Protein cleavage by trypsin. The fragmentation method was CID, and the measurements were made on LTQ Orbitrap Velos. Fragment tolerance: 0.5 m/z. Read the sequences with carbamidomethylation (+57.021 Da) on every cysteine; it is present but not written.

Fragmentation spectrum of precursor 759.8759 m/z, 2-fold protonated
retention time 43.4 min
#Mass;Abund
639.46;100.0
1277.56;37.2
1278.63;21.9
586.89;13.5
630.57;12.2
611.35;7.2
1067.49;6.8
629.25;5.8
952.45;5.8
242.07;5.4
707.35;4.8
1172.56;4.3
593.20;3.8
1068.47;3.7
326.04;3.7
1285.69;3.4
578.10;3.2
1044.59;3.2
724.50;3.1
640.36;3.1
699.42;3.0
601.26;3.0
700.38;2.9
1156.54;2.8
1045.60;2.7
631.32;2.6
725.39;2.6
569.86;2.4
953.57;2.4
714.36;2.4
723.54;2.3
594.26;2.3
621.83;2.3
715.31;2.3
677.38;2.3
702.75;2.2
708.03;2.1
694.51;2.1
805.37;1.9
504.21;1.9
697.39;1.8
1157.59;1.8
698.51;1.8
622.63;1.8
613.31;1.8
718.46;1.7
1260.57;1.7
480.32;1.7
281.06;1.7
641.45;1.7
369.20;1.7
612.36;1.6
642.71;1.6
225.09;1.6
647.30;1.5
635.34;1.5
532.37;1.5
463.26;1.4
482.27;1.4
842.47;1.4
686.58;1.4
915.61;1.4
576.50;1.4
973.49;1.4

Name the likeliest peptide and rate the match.
LQPLDFKENAEQS (confidence 99%)

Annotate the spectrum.
- 677.38: y6
- 952.45: y8
- 1277.56: y11
- 639.46: y11 2+
- 242.07: b2
- 714.36: b6
- 842.47: b7
- 1156.54: b10
- 1285.69: b11
- 707.35: b12 2+
- 630.57: y11-H2O 2+
- 1157.59: b10 isotope
- 1278.63: y11 isotope